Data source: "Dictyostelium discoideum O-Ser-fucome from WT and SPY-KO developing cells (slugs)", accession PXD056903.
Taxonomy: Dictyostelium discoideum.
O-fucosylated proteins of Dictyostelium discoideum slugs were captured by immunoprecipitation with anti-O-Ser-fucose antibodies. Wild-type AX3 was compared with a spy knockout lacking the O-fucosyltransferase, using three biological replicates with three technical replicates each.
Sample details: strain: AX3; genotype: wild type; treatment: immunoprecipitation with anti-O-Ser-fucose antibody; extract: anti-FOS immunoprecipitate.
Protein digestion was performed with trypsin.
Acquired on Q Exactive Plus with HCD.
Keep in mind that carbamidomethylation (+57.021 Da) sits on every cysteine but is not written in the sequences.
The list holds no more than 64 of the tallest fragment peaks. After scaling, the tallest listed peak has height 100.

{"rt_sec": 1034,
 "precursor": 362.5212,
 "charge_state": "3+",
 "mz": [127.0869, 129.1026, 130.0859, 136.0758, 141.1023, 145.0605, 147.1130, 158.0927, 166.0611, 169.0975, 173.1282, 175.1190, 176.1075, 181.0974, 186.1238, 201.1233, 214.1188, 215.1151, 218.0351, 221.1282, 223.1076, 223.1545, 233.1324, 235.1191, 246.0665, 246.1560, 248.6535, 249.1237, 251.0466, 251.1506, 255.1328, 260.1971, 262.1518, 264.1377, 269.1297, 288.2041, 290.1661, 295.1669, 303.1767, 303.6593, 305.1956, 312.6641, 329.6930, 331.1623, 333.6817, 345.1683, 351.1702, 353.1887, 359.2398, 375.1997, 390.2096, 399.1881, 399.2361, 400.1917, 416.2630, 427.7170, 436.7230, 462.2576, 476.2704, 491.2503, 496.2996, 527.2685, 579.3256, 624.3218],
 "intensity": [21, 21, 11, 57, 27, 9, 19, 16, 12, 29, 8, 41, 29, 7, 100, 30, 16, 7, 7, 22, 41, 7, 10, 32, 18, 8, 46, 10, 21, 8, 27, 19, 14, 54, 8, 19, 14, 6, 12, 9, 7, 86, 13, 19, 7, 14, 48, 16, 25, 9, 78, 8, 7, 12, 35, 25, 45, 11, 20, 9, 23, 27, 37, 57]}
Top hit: NVFTPHSAGR (99%)
Mods: none | Elemental formula: C47H72N16O14 | Monoisotopic mass: 1084.5414 Da | Matched intensity: 38% | Backbone bonds with an ion: 6 of 9 | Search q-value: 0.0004 | Organism: Dictyostelium discoideum | Observed mass: 1084.542 Da | Residues the ladder does not order: N1-V2, F3-T4, A8-G9
Fragment annotation:
y1-NH3: 158.09
y1: 175.12
a2: 186.12
b2: 214.12
y2-NH3: 215.12
y5-H2O++: 255.13
y5++: 264.14
y3: 303.18
y6-H2O++: 303.66
y6++: 312.66
y4: 390.21
y8++: 436.72
y5: 527.27
y6: 624.32